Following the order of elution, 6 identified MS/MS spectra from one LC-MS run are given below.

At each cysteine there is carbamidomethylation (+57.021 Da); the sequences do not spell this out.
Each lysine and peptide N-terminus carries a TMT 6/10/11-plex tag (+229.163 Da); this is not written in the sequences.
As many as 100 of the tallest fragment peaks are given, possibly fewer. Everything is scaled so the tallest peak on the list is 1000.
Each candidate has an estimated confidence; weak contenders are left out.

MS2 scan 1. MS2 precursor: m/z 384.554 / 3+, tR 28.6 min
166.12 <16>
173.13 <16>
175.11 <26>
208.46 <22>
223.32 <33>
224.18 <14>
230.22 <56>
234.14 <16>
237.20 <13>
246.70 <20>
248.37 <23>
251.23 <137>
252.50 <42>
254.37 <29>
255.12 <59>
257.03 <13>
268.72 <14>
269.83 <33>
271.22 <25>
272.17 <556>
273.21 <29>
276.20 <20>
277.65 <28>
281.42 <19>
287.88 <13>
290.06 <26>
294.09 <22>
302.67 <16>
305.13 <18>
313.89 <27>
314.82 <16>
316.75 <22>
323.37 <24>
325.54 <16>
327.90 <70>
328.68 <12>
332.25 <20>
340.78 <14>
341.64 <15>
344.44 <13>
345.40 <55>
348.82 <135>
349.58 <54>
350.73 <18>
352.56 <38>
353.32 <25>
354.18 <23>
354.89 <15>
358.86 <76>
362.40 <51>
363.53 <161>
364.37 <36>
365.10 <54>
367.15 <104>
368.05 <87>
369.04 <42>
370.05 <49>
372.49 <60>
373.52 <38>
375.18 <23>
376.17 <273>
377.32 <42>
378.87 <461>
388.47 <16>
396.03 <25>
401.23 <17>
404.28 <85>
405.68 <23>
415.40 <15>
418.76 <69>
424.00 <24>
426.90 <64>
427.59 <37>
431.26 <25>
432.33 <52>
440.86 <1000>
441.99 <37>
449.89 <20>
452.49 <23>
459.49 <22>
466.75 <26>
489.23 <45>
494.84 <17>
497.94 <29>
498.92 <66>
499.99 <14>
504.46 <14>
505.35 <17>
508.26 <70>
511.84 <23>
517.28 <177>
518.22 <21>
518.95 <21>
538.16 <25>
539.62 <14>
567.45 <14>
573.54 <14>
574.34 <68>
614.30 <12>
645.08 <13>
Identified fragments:
- 175.11: y1
- 272.17: y2
- 404.28: y6++
- 376.17: b4++
- 440.86: b5++
- 367.15: b4-H2O++
- 251.23: b2++ or b4+++
- 378.87: prec-H2O+++
Peptide call: DRLHEPR
Conf.: secure

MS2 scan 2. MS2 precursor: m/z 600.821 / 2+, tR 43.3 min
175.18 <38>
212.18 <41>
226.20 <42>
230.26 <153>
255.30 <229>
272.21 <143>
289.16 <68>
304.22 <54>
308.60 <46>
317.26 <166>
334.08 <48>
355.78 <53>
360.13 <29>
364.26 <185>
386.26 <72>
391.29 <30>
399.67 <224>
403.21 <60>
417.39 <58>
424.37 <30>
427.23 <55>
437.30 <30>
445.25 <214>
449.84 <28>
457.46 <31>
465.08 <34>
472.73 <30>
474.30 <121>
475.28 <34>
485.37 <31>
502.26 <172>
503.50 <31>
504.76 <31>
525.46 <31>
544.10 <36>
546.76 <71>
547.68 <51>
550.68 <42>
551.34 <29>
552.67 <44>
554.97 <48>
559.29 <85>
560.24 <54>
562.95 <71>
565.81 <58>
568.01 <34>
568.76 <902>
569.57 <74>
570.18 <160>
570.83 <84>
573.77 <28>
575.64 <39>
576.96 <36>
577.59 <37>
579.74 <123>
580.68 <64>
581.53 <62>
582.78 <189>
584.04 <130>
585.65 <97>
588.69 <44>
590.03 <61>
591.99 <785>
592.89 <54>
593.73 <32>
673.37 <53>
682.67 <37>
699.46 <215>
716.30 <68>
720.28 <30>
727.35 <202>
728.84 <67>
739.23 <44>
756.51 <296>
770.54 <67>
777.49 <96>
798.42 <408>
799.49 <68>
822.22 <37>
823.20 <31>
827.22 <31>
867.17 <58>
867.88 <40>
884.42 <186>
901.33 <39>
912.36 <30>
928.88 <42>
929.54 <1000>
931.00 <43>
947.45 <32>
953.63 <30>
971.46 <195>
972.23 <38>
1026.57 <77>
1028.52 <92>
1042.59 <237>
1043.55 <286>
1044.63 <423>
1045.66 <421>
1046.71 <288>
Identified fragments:
- 175.18: y1
- 272.21: y2
- 403.21: y3
- 699.46: y6
- 756.51: y7
- 884.42: y8
- 317.26: b1
- 445.25: b2
- 502.26: b3
- 727.35: b5
- 798.42: b6
- 929.54: b7
- 1026.57: b8
- 427.23: b2-H2O
- 289.16: a1
- 474.30: y4 or a3
- 591.99: prec-H2O++
- 799.49: b6 M+1
Peptide call: SQGPQAMPR
Conf.: secure

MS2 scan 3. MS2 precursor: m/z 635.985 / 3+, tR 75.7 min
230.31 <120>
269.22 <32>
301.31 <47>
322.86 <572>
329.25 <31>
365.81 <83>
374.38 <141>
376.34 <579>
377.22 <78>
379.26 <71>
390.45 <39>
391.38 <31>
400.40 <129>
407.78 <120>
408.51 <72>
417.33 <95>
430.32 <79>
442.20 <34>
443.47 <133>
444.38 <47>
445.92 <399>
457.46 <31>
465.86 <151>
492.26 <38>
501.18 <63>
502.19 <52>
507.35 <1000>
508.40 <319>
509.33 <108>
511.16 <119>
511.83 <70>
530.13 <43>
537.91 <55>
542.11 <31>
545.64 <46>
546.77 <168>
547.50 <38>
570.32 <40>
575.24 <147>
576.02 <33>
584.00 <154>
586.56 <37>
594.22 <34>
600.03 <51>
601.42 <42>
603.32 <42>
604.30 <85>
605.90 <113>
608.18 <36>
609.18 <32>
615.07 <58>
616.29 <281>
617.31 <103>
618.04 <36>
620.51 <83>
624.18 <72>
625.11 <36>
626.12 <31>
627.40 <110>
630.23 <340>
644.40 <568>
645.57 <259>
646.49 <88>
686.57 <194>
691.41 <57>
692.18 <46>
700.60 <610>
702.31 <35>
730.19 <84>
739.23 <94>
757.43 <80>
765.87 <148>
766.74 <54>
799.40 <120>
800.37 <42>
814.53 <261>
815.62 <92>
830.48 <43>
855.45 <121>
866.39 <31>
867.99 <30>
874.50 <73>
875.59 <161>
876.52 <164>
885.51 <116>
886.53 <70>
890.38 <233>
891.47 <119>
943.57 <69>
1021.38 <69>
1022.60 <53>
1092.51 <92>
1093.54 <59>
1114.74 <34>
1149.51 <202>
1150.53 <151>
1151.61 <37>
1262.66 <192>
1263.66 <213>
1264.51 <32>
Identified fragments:
- 376.34: y1
- 507.35: y2
- 644.40: y3
- 322.86: y3++
- 379.26: y4++
- 814.53: y5
- 407.78: y5++
- 885.51: y6
- 443.47: y6++
- 739.23: y11++
- 301.31: b1
- 430.32: b2
- 616.29: b4
- 365.81: b5++
- 890.38: b6
- 445.92: b6++
- 1021.38: b7
- 511.16: b7++
- 1092.51: b8
- 546.77: b8++
- 1149.51: b9
- 575.24: b9++
- 1262.66: b10
- 700.60: b11++
- 765.87: b12++
- 627.40: y3-NH3
- 630.23: prec-H2O+++
- 377.22: y1 M+1
- 508.40: y2 M+1
- 617.31: b4 M+1
- 645.57: y3 M+1
- 815.62: y5 M+1
- 886.53: y6 M+1
- 891.47: b6 M+1
- 1093.54: b8 M+1
- 1150.53: b9 M+1
Peptide call: AEADNCMAGLHMK
Conf.: secure

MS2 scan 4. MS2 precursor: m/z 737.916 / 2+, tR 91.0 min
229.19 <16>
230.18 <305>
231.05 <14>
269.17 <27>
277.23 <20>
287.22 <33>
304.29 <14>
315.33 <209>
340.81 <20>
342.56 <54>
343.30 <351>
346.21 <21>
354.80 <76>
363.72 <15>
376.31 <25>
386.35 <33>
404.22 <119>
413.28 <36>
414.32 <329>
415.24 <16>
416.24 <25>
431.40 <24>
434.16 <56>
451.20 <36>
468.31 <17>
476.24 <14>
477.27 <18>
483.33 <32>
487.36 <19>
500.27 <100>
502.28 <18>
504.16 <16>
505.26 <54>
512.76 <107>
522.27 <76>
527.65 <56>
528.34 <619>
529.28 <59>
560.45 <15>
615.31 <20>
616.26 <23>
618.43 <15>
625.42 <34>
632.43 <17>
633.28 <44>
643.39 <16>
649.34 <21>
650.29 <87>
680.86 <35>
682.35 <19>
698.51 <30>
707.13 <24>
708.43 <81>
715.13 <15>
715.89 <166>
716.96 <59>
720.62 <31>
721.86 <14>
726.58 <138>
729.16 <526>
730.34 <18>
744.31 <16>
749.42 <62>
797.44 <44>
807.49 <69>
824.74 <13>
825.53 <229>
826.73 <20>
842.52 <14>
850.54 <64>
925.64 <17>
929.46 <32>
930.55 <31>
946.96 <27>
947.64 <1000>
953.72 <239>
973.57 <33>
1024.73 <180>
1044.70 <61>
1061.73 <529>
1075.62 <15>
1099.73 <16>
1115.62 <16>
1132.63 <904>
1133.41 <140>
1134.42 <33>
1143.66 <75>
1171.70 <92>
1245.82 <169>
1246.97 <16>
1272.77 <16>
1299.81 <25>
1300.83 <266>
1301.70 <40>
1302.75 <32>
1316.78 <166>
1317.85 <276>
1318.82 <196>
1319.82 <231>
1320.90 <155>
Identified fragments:
- 451.20: y3
- 522.27: y4
- 650.29: y5
- 749.42: y6
- 850.54: y7
- 947.64: y8
- 1061.73: y9
- 1132.63: y10
- 343.30: b1
- 414.32: b2
- 528.34: b3
- 625.42: b4
- 726.58: b5
- 825.53: b6
- 953.72: b7
- 1024.73: b8
- 1171.70: b9
- 1300.83: b10
- 287.22: y2-NH3
- 505.26: y4-NH3
- 929.46: y8-H2O
- 1044.70: y9-NH3
- 708.43: b5-H2O
- 807.49: b6-H2O
- 315.33: a1
- 386.35: a2
- 500.27: a3
- 698.51: a5
- 729.16: prec-H2O++
- 415.24: b2 M+1
- 529.28: b3 M+1
- 1301.70: b10 M+1
Peptide call: IANPTVQAFER
Conf.: secure

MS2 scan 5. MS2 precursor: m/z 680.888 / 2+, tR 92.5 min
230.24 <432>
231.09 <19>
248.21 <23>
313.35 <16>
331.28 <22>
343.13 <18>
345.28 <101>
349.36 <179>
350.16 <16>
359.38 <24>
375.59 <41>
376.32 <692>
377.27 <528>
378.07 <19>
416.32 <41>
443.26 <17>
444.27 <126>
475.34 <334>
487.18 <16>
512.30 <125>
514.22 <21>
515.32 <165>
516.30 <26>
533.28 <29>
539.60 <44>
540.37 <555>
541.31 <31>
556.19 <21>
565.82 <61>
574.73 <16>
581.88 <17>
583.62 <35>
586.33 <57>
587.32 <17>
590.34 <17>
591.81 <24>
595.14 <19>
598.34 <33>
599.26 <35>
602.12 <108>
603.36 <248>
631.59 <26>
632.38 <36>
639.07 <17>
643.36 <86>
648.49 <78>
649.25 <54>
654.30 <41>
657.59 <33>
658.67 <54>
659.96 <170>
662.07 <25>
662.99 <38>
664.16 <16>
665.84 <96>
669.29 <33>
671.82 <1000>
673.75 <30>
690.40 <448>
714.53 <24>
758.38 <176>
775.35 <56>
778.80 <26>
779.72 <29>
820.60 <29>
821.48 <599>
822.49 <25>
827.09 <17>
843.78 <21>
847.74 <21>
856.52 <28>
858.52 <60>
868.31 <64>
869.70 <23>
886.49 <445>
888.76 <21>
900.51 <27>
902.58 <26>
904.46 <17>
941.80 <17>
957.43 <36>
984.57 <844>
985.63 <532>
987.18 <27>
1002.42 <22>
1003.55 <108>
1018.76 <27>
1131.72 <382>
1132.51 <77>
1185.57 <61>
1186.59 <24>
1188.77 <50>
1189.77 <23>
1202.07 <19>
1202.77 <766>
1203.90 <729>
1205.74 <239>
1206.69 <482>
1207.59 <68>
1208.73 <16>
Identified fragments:
- 376.32: y1
- 475.34: y2
- 603.36: y3
- 690.40: y4
- 821.48: y5
- 984.57: y6
- 540.37: b2
- 758.38: b4
- 886.49: b5
- 349.36: a1
- 512.30: a2
- 643.36: a3
- 671.82: prec-H2O++
- 541.31: b2 M+1
- 822.49: y5 M+1
- 985.63: y6 M+1
Peptide call: FYMSQVK
Conf.: secure

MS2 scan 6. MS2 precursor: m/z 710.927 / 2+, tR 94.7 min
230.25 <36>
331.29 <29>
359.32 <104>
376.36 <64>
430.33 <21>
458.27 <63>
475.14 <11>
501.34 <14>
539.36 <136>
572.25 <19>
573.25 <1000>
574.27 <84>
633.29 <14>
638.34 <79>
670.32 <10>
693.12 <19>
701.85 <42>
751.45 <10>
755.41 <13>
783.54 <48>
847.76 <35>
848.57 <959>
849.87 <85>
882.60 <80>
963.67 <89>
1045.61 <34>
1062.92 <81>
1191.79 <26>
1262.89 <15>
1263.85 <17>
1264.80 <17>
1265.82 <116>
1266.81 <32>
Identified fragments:
- 376.36: y1
- 539.36: y2
- 638.34: y3
- 848.57: y5
- 963.67: y6
- 458.27: b2
- 573.25: b3
- 670.32: b4
- 783.54: b5
- 882.60: b6
- 1045.61: b7
- 331.29: a1
- 430.33: a2
- 359.32: b1 or y1-NH3
- 701.85: prec-H2O++
- 574.27: b3 M+1
Peptide call: EVDPIVYK
Conf.: secure

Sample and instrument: Source organism: Paratrimastix pyriformis. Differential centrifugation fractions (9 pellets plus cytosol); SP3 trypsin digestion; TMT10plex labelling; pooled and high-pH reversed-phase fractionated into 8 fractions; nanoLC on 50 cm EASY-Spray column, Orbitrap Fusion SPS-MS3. The sample: material: cells; tmt channels: differential centrifugation subcellular fractions (LOPIT). Proteins were digested with trypsin. The measurements used Orbitrap Fusion as the mass spectrometer and CID for fragmentation. MS2 resolution: low (0.5 m/z tolerance).